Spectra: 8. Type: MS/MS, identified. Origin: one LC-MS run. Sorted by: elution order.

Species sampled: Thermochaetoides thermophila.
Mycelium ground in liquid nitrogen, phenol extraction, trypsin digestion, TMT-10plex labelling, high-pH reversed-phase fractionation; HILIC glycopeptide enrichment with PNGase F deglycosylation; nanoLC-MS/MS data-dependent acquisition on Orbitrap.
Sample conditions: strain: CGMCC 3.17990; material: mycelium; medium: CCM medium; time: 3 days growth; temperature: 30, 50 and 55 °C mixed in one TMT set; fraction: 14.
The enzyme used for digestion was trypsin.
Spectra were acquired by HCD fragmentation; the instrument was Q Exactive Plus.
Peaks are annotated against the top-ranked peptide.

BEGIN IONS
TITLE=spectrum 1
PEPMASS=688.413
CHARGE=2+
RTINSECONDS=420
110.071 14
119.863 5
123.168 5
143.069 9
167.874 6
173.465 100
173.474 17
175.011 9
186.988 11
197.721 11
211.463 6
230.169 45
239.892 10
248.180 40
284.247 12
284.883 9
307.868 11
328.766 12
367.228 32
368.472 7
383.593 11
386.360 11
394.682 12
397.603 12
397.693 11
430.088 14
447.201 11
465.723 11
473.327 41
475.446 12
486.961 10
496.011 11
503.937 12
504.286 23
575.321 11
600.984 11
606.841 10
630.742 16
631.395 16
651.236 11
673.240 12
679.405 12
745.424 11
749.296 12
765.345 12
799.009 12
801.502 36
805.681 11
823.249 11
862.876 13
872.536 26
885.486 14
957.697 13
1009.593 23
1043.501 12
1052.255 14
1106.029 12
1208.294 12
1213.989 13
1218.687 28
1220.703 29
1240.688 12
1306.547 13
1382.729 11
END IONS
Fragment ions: y2 at 473.327; y4 at 631.395; y6 at 801.502; y7 at 872.536; y8 at 1009.593; b1 at 367.228; b2 at 504.286; b3 at 575.321; b5 at 745.424; b7-18 at 885.486; prec-18(2+) at 679.405; imm H at 110.071; cleaved tag at 230.169
Best match: [+229.1629]-HHAGIGTPK[+229.1629]
Match probability: 0.99
Lower-ranked matches: none in contention
Modifications: a TMT 6/10/11-plex tag on the N-terminus and a TMT 6/10/11-plex tag on K9; Molecular formula: C56[13C]8H104N16[15N]2O15

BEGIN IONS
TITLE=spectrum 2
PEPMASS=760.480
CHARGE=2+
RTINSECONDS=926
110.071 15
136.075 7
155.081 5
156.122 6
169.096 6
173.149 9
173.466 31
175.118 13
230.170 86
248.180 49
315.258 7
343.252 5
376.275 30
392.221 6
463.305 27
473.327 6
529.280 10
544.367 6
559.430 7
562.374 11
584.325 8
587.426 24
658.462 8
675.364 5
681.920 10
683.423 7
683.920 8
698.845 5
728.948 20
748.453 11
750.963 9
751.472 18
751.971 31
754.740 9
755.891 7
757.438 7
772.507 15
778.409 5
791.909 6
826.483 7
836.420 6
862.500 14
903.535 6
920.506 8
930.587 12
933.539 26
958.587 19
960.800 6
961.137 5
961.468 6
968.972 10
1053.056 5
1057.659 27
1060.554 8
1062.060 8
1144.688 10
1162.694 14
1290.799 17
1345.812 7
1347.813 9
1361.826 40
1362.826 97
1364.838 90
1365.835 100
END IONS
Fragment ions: y1 at 376.275; y2 at 463.305; y3 at 562.374; y4 at 748.453; y5 at 862.500; y6 at 933.539; b1 at 587.426; b2 at 658.462; b3 at 772.507; b4 at 958.587; b5 at 1057.659; b6 at 1144.688; y3-18 at 544.367; a1 at 559.430; a4 at 930.587; prec-18(2+) at 751.472; prec-17(2+) at 751.971; cleaved tag at 230.170
Best match: [+229.1629]-K[+229.1629]ANWVSK[+229.1629]
Match probability: 0.99
Lower-ranked matches: none in contention
Modifications: a TMT 6/10/11-plex tag on the N-terminus, a TMT 6/10/11-plex tag on K1 and a TMT 6/10/11-plex tag on K7; Molecular formula: C62[13C]12H121N14[15N]3O16

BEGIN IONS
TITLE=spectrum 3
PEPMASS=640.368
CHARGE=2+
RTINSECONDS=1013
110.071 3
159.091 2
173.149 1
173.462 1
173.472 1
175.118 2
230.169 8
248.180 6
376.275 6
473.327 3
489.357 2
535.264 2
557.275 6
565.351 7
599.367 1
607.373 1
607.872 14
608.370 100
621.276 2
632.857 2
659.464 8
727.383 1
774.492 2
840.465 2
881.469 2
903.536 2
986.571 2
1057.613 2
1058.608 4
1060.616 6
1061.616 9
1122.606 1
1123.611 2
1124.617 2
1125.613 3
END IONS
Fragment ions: y1 at 376.275; y2 at 489.357; y4 at 659.464; y5 at 774.492; y6 at 903.536; b3 at 621.276; b3-64 at 557.275; b5-64 at 727.383; b6-64 at 840.465; prec-64(2+) at 608.370; cleaved tag at 230.169
Best match: [+229.1629]-M[+15.9949]EDGLIK[+229.1629]
Match probability: 0.90
Lower-ranked matches: none in contention
Modifications: a TMT 6/10/11-plex tag on the N-terminus, oxidation on M1 and a TMT 6/10/11-plex tag on K7; Molecular formula: C50[13C]8H100N10[15N]2O17S

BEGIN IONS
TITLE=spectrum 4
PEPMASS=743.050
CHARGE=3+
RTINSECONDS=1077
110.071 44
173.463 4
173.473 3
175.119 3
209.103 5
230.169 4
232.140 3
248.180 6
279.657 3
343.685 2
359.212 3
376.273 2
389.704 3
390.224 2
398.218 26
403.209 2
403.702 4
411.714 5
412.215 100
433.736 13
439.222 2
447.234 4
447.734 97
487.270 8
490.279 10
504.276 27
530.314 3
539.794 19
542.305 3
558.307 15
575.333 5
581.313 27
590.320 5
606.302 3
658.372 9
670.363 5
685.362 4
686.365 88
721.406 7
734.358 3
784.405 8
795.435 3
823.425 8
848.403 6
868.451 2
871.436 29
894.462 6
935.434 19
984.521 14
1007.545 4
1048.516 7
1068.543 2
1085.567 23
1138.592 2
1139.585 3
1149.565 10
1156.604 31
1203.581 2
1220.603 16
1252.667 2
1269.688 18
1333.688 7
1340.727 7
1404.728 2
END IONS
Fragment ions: y1 at 175.119; y2 at 232.140; y5 at 606.302; y6 at 734.358; y7 at 848.403; y8 at 935.434; y9 at 1048.516; y10 at 1149.565; y11 at 1220.603; y12 at 1333.688; y13 at 1404.728; b1 at 359.212; b2 at 487.270; b3 at 558.307; b4 at 686.365; b5 at 823.425; b5(2+) at 412.215; b6 at 894.462; b6(2+) at 447.734; b7 at 1007.545; b7(2+) at 504.276; b8(2+) at 539.794; b9(2+) at 590.320; b14(2+) at 868.451; y5-64 at 542.305; y6-64 at 670.363; y7-64 at 784.405; y8-64 at 871.436; y9-64 at 984.521; y10-64 at 1085.567; y11-64 at 1156.604; y11-17 at 1203.581; y12-64 at 1269.688; y13-64 at 1340.727; b5-18(2+) at 403.209; b5-17(2+) at 403.702; b6-17(2+) at 439.222; b9-18(2+) at 581.313; a3 at 530.314; a4 at 658.372; HA internal at 209.103; imm H at 110.071; cleaved tag at 230.169
Best match: [+229.1629]-EQAQHAIATLSNQNLM[+15.9949]GR
Match probability: 0.99
Lower-ranked matches: none in contention
Modifications: a TMT 6/10/11-plex tag on the N-terminus and oxidation on M16; Molecular formula: C89[13C]4H156N29[15N]O31S

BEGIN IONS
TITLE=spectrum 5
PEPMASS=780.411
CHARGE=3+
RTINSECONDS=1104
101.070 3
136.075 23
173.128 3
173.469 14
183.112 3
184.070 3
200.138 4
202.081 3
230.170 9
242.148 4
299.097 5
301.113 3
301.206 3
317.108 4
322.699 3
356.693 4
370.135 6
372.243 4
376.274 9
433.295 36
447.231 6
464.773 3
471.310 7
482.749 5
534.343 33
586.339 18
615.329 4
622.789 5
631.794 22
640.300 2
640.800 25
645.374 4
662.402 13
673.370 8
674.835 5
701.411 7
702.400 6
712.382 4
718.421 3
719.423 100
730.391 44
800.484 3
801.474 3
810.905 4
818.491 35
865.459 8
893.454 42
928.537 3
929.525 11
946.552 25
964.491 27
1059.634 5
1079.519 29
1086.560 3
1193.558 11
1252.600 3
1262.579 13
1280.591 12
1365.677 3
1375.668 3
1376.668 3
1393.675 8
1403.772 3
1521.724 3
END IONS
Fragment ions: y1 at 376.274; y2 at 433.295; y3 at 534.343; y4 at 662.402; y5 at 719.423; y6 at 818.491; y7 at 946.552; y8 at 1059.634; b1 at 301.206; b2 at 372.243; b3 at 471.310; b4 at 586.339; b5 at 673.370; b6 at 730.391; b7 at 893.454; b8 at 964.491; b9 at 1079.519; b10 at 1193.558; b11 at 1280.591; b12 at 1393.675; b13 at 1521.724; y4-17 at 645.374; y4-18(2+) at 322.699; y5-18 at 701.411; y5-17 at 702.400; y6-18 at 800.484; y7-18 at 928.537; y7-17 at 929.525; y7-18(2+) at 464.773; b6-18 at 712.382; b11-18 at 1262.579; b12-18 at 1375.668; a7 at 865.459; a11 at 1252.600; a12 at 1365.677; NS-18 internal at 184.070; NS internal at 202.081; LQ internal at 242.148; DNS-18 internal at 299.097; ADN internal at 301.113; DNS internal at 317.108; imm Q at 101.070; imm Y at 136.075; cleaved tag at 230.170; b12-18+i at 1376.668
Best match: [+229.1629]-AAVDSGYADNSLQVGQTGK[+229.1629]
Match probability: 0.99
Lower-ranked matches: none in contention
Modifications: a TMT 6/10/11-plex tag on the N-terminus and a TMT 6/10/11-plex tag on K19; Molecular formula: C94[13C]8H165N25[15N]2O35

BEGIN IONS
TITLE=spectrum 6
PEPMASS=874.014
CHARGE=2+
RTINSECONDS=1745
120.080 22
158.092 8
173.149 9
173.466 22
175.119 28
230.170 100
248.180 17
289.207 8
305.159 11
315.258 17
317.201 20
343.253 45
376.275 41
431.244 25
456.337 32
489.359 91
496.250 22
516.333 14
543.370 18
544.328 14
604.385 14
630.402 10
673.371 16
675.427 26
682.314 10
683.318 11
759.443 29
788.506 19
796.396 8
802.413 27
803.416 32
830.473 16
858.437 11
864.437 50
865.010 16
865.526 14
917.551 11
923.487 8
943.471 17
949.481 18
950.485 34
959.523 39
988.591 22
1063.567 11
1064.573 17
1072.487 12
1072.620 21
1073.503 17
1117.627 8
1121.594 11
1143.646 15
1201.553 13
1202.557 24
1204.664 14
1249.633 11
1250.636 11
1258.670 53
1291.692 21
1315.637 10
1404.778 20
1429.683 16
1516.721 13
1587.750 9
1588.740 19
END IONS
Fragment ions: y1 at 376.275; y2 at 489.359; y3 at 604.385; y4 at 675.427; y5 at 788.506; y6 at 917.551; y7 at 988.591; y8 at 1117.627; y9 at 1204.664; y10 at 1291.692; y11 at 1404.778; b1 at 343.253; b2 at 456.337; b3 at 543.370; b4 at 630.402; b5 at 759.443; b6 at 830.473; b7 at 959.523; b9 at 1143.646; b10 at 1258.670; a1 at 315.258; prec-18(2+) at 865.010; cleaved tag at 230.170
Best match: [+229.1629]-LLSSEAEIADLK[+229.1629]
Match probability: 0.99
Lower-ranked matches: none in contention
Modifications: a TMT 6/10/11-plex tag on the N-terminus and a TMT 6/10/11-plex tag on K12; Molecular formula: C72[13C]8H137N15[15N]2O25
Probably co-isolated: [+229.1629]-SNIEEFIGESSFR, charge 2, m/z 872.44; its peaks: y1 at 175.119; b2 at 431.244; y4 at 496.250; b3 at 544.328; b4 at 673.371; y6 at 682.314; b5 at 802.413; b6 at 949.481

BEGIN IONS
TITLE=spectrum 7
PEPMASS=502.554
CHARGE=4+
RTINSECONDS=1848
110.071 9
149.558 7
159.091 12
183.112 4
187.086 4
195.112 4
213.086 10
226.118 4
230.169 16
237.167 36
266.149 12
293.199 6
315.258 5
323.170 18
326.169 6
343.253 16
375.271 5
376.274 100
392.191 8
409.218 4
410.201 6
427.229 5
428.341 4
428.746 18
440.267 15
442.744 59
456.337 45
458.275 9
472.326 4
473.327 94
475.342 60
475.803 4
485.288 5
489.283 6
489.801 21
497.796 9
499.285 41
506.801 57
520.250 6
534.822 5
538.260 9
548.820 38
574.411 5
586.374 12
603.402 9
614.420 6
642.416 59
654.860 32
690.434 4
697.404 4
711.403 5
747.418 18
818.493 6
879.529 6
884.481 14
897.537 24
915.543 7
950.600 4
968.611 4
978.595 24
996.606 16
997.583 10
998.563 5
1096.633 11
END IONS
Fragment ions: y1 at 376.274; y2 at 473.327; y2(2+) at 237.167; b1 at 343.253; b4 at 747.418; b5 at 884.481; b5(2+) at 442.744; b6(2+) at 499.285; b7 at 1096.633; b7(2+) at 548.820; b9(2+) at 654.860; b10(2+) at 711.403; a1 at 315.258; PD internal at 213.086; PDL internal at 326.169; imm H at 110.071; cleaved tag at 230.169
Best match: [+229.1629]-IEQFHIVPDLLPK[+229.1629]
Match probability: 0.99
Lower-ranked matches: none in contention
Modifications: a TMT 6/10/11-plex tag on the N-terminus and a TMT 6/10/11-plex tag on K13; Molecular formula: C90[13C]8H157N19[15N]2O23
Probably co-isolated: [+229.1629]-IIWPTGVPPAGSQVK[+229.1629], charge 4, m/z 502.80; its peaks: b2 at 456.337; y2 at 475.342; y3 at 603.402; b3 at 642.416; y4 at 690.434; y6 at 818.493; b6 at 897.537; y7 at 915.543; b7 at 996.606

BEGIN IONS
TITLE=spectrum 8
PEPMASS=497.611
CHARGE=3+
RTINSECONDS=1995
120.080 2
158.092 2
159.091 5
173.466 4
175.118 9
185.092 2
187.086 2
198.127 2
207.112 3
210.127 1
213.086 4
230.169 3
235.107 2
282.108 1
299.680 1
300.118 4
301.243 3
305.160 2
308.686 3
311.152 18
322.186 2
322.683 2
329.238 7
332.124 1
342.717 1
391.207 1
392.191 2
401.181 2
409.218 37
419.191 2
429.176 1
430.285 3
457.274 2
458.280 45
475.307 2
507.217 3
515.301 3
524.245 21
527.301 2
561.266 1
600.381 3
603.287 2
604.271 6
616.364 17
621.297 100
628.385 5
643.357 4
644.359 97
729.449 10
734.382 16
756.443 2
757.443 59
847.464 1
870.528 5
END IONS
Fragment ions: y1 at 175.118; y2 at 322.186; y3 at 409.218; y4 at 524.245; y5 at 621.297; y5(2+) at 311.152; y6 at 734.382; y7 at 847.464; b1 at 329.238; b2 at 458.280; b3 at 644.359; b4 at 757.443; b5 at 870.528; y1-17 at 158.092; y2-17 at 305.160; y3-18 at 391.207; y3-17 at 392.191; y4-17 at 507.217; y5-18 at 603.287; y5-17 at 604.271; a1 at 301.243; a2 at 430.285; a3 at 616.364; a4 at 729.449; PD-28 internal at 185.092; SF-28 internal at 207.112; PD internal at 213.086; SF internal at 235.107; PDS-18 internal at 282.108; PDS internal at 300.118; imm F at 120.080; imm W at 159.091; cleaved tag at 230.169
Best match: [+229.1629]-VEWILPDSFR
Match probability: 0.99
Lower-ranked matches: none in contention
Modifications: a TMT 6/10/11-plex tag on the N-terminus; Molecular formula: C68[13C]4H108N15[15N]O18